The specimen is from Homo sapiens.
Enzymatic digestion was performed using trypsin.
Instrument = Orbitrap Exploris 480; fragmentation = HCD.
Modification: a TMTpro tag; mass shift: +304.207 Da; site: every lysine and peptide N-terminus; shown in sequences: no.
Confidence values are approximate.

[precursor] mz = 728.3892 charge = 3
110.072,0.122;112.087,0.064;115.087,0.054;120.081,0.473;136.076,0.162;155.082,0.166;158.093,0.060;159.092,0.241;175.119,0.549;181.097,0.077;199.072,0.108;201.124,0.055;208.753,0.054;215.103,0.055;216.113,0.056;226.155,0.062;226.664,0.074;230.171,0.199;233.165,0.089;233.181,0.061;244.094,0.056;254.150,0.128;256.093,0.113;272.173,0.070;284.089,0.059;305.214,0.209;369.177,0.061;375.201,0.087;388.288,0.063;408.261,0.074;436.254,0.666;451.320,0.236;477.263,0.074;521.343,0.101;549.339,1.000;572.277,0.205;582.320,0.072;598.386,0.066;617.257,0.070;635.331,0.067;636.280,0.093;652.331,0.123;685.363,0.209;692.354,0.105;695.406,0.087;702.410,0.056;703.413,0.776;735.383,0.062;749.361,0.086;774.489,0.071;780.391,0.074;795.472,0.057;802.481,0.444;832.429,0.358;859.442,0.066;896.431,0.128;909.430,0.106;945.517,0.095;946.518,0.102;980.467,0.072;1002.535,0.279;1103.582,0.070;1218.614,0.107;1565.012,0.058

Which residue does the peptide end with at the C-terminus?
R, that is, arginine.

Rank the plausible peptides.
MIPGVVDTGLFINM(+15.99)AER (confidence 99%)

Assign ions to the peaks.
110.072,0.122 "none";112.087,0.064 "imm(R-NH3)";115.087,0.054 "none";120.081,0.473 "imm(F)";136.076,0.162 "none";155.082,0.166 "PG internal";158.093,0.060 "y1-NH3";159.092,0.241 "none";175.119,0.549 "y1";181.097,0.077 "none";199.072,0.108 "none";201.124,0.055 "none";208.753,0.054 "none";215.103,0.055 "VD internal";216.113,0.056 "none";226.155,0.062 "none";226.664,0.074 "none";230.171,0.199 "none";233.165,0.089 "none";233.181,0.061 "none";244.094,0.056 "none";254.150,0.128 "PGV internal";256.093,0.113 "none";272.173,0.070 "none";284.089,0.059 "none";305.214,0.209 "tag ion";369.177,0.061 "none";375.201,0.087 "y3";388.288,0.063 "none";408.261,0.074 "a1";436.254,0.666 "b1";451.320,0.236 "none";477.263,0.074 "none";521.343,0.101 "a2";549.339,1.000 "b2";572.277,0.205 "y5-CH4SO";582.320,0.072 "none";598.386,0.066 "none";617.257,0.070 "none";635.331,0.067 "none";636.280,0.093 "y5";652.331,0.123 "none";685.363,0.209 "y6-CH4SO";692.354,0.105 "none";695.406,0.087 "none";702.410,0.056 "none";703.413,0.776 "b4";735.383,0.062 "none";749.361,0.086 "y6";774.489,0.071 "a5";780.391,0.074 "none";795.472,0.057 "none";802.481,0.444 "b5";832.429,0.358 "y7-CH4SO";859.442,0.066 "none";896.431,0.128 "y7";909.430,0.106 "none";945.517,0.095 "y8-CH4SO";946.518,0.102 "y8-CH4SO isotope";980.467,0.072 "none";1002.535,0.279 "y9-CH4SO";1103.582,0.070 "y10-CH4SO";1218.614,0.107 "y11-CH4SO";1565.012,0.058 "none"

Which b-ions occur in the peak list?
b1, b2, b4 and b5.

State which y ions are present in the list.
y1, y3, y5, y6 and y7.

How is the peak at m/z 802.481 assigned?
Peak m/z 802.481 -> b5: the first 5 residues (MIPGV), charge 1+.

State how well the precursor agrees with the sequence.
Taking 728.3890 as the calculated m/z, the error equals +0.3 ppm.